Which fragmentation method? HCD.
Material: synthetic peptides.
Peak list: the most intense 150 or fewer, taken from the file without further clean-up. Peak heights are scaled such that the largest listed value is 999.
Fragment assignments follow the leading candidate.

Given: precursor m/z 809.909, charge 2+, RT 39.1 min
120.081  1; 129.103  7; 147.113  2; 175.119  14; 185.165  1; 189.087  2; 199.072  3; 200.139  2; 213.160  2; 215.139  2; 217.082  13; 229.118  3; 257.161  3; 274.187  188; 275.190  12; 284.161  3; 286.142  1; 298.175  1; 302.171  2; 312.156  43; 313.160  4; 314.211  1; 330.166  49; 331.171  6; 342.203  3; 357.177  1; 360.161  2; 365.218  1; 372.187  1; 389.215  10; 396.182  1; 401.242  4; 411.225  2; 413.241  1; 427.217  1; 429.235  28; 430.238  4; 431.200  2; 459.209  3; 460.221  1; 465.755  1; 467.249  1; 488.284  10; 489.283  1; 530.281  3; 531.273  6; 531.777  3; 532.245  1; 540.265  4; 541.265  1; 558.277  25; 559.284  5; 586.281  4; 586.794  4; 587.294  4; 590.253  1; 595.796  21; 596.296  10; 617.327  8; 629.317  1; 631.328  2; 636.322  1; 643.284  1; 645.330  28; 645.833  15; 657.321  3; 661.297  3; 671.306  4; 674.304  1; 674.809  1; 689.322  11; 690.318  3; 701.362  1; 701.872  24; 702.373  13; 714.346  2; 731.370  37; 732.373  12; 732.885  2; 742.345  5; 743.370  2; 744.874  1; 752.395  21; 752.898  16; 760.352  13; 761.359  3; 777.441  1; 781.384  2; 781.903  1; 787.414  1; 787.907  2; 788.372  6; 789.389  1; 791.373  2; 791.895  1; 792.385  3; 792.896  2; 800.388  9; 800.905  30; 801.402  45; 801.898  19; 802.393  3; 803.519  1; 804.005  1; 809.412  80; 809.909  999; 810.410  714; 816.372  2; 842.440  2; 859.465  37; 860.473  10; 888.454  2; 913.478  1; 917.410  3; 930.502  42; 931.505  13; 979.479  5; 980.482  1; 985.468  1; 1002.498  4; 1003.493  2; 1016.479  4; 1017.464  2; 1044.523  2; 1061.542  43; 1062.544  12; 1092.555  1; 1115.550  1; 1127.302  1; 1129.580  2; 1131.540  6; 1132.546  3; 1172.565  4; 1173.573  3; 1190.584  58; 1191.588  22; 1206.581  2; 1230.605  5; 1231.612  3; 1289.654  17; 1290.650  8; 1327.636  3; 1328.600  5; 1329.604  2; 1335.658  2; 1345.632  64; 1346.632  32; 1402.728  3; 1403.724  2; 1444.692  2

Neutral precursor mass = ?
It is 1617.803 Da, since (m/z − 1.00728) × 2 gives that value.

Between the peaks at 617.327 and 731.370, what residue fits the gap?
The spacing comes out at 114.043. That corresponds to asparagine (N), residue mass 114.043.

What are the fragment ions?
y_1 175.119, y_2 274.187, y_3 389.215, y_4 488.284, y_5 617.327, y_6 731.370, y_7 859.465, y_8 930.502, y_8^2+ 465.755, y_9 1061.542, y_9^2+ 531.273, y_10 1190.584, y_10^2+ 595.796, y_11 1289.654, y_11^2+ 645.330, y_12 1402.728, y_12^2+ 701.872, y_13^2+ 752.395, b_2 217.082, b_3 330.166, b_4 429.235, b_5 558.277, b_6 689.322, b_7 760.352, b_8 888.454, b_9 1002.498, b_10 1131.540, b_11 1230.605, b_12 1345.632, b_13 1444.692, y_2-NH3 257.161, y_3-NH3 372.187, y_6-NH3 714.346, y_7-NH3 842.440, y_8-NH3 913.478, y_9-NH3 1044.523, y_10-H2O 1172.565, y_10-H2O^2+ 586.794, y_11-H2O^2+ 636.322, b_2-H2O 199.072, b_3-H2O 312.156, b_4-H2O 411.225, b_5-H2O 540.265, b_6-H2O 671.306, b_7-H2O 742.345, b_9-NH3 985.468, b_12-NH3 1328.600, a_2 189.087, a_3 302.171, a_4 401.242, a_5 530.281, parent-H2O^2+ 800.905, parent-NH3^2+ 801.402, parent^2+ 809.909, int. LV-CO 185.165, int. AK 200.139, int. LV 213.160, int. TL 215.139, int. VE 229.118, int. TLV 314.211, int. LVE 342.203, int. VEM 360.161, int. EMAK 460.221, y_2 13C 275.190, b_3-H2O 13C 313.160, b_3 13C 331.171, b_4 13C 430.238, y_4 13C 489.283, y_9^2+ 13C 531.777, b_5-H2O 13C 541.265, b_5 13C 559.284, y_10-H2O^2+ 13C 587.294, y_10^2+ 13C 596.296, y_11^2+ 13C 645.833, y_12^2+ 13C 702.373, y_6 13C 732.373, y_13^2+ 13C 752.898, b_7 13C 761.359, parent-NH3^2+ 13C 801.898, parent^2+ 13C 810.410, y_7 13C 860.473, y_8 13C 931.505, b_9 13C 1003.493, y_9 13C 1062.544, b_10 13C 1132.546, y_10-H2O 13C 1173.573, y_10 13C 1191.588, b_11 13C 1231.612, y_11 13C 1290.650, b_12-NH3 13C 1329.604, b_12 13C 1346.632, y_12 13C 1403.724

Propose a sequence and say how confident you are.
- DTLVEMAKNEVDVR 99%